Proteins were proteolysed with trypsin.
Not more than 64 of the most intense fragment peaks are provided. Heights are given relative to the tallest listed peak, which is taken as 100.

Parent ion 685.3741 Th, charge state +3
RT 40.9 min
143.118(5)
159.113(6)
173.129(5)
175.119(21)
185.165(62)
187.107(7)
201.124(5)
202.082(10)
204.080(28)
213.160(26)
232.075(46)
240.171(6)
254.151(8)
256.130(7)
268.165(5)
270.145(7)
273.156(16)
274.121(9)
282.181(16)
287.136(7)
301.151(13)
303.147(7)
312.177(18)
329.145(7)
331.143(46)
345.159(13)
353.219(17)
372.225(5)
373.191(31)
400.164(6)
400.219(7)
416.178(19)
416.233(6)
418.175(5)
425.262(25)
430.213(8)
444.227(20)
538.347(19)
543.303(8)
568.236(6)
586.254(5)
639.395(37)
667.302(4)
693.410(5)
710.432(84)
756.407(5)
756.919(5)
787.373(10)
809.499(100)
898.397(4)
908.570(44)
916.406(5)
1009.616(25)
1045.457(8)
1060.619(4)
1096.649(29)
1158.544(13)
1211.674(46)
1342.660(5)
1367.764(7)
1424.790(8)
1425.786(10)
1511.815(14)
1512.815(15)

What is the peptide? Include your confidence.
VLC[Carbamidomethyl]AVSGGVDSTVVATLLHR, 0.99

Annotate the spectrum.
159.11 VS-CO internal | 173.13 TV-CO internal | 175.12 y1 | 185.17 a2 | 187.11 VS internal | 201.12 TV internal | 202.08 SGG internal | 204.08 C[Carbamidomethyl]A-CO internal | 213.16 b2 | 232.08 C[Carbamidomethyl]A internal | 274.12 LC[Carbamidomethyl] internal | 301.15 VSGG internal | 312.18 y2 | 329.15 GGVD internal | 331.14 C[Carbamidomethyl]AV internal | 345.16 LC[Carbamidomethyl]A internal | 373.19 b3 | 416.23 a4 | 418.18 C[Carbamidomethyl]AVS internal | 425.26 y3 | 444.23 b4 | 538.35 y4 | 639.40 y5 | 693.41 y6-NH3 | 710.43 y6 | 756.41 y15 2+ | 809.50 y7 | 908.57 y8 | 1009.62 y9 | 1096.65 y10 | 1211.67 y11 | 1367.76 y13 | 1424.79 y14 | 1425.79 y14 13C | 1511.82 y15 | 1512.82 y15 13C